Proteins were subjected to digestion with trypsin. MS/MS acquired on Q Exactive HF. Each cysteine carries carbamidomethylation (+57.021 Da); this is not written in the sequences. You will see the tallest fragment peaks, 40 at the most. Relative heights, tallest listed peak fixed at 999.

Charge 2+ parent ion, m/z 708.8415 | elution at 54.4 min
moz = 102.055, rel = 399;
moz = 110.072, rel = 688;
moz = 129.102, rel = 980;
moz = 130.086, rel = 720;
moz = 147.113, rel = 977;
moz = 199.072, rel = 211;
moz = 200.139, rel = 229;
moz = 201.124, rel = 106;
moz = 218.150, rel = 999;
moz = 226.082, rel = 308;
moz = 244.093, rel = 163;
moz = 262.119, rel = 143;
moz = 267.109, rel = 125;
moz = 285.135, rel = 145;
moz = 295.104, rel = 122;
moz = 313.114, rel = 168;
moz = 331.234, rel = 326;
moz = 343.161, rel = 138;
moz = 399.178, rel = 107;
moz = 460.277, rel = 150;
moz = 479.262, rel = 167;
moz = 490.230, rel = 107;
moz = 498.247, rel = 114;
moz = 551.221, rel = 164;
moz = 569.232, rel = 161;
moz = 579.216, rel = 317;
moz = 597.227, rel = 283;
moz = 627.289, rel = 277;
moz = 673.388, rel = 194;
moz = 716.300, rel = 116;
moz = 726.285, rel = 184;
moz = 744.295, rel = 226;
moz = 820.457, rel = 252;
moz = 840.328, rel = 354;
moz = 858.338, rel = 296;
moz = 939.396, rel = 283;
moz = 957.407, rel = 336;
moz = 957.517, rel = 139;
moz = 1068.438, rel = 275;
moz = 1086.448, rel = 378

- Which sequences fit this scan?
  1) ENSEHFNVEIAK: 99%

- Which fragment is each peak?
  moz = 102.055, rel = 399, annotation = a1;
moz = 110.072, rel = 688, annotation = imm. H;
moz = 129.102, rel = 980, annotation = y1-H2O;
moz = 130.086, rel = 720, annotation = y1-NH3;
moz = 147.113, rel = 977, annotation = y1;
moz = 199.072, rel = 211, annotation = unassigned;
moz = 200.139, rel = 229, annotation = y2-H2O;
moz = 201.124, rel = 106, annotation = y2-NH3;
moz = 218.150, rel = 999, annotation = y2;
moz = 226.082, rel = 308, annotation = b2-H2O;
moz = 244.093, rel = 163, annotation = b2;
moz = 262.119, rel = 143, annotation = int FN;
moz = 267.109, rel = 125, annotation = int EH;
moz = 285.135, rel = 145, annotation = int HF;
moz = 295.104, rel = 122, annotation = unassigned;
moz = 313.114, rel = 168, annotation = b3-H2O;
moz = 331.234, rel = 326, annotation = y3;
moz = 343.161, rel = 138, annotation = int NVE;
moz = 399.178, rel = 107, annotation = int HFN;
moz = 460.277, rel = 150, annotation = y4;
moz = 479.262, rel = 167, annotation = y8²⁺;
moz = 490.230, rel = 107, annotation = int FNVE;
moz = 498.247, rel = 114, annotation = int HFNV;
moz = 551.221, rel = 164, annotation = unassigned;
moz = 569.232, rel = 161, annotation = a5;
moz = 579.216, rel = 317, annotation = b5-H2O;
moz = 597.227, rel = 283, annotation = b5;
moz = 627.289, rel = 277, annotation = unassigned;
moz = 673.388, rel = 194, annotation = y6;
moz = 716.300, rel = 116, annotation = a6;
moz = 726.285, rel = 184, annotation = b6-H2O;
moz = 744.295, rel = 226, annotation = b6;
moz = 820.457, rel = 252, annotation = y7;
moz = 840.328, rel = 354, annotation = b7-H2O;
moz = 858.338, rel = 296, annotation = b7;
moz = 939.396, rel = 283, annotation = b8-H2O;
moz = 957.407, rel = 336, annotation = b8;
moz = 957.517, rel = 139, annotation = y8;
moz = 1068.438, rel = 275, annotation = b9-H2O;
moz = 1086.448, rel = 378, annotation = b9

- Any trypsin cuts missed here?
  None were missed.

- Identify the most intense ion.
  Ion: y2. m/z: 218.150. Corresponds to the last 2 residues (AK), charge 1+.

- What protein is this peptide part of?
  DNA-directed RNA polymerase subunit epsilon (rpoY, Q931U1), residues 61 to 72.

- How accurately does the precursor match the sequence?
  With a calculated m/z of 708.8413, the error comes to +0.2 ppm.